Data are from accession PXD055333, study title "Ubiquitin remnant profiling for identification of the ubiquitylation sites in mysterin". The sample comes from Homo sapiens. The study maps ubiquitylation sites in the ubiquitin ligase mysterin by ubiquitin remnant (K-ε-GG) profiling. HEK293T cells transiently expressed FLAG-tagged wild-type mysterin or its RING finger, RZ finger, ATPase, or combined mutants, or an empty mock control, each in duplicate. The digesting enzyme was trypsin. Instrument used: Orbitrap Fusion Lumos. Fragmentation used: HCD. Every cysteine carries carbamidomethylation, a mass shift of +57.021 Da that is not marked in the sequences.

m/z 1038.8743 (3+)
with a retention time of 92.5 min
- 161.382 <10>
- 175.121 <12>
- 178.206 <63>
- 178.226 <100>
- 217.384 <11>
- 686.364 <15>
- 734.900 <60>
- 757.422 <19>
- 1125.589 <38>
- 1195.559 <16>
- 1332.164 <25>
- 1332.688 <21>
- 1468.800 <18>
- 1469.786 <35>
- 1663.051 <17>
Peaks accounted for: {"y1 +R": 175.121, "y7": 757.422, "y11 2+": 686.364, "y12 +P": 1468.800, "y12 2+": 734.900, "y20 2+": 1125.589}
Best candidate: LEPIPEWPPLASCGVPPFQK[GG]PLTSPSR
Estimated confidence: weak, 60%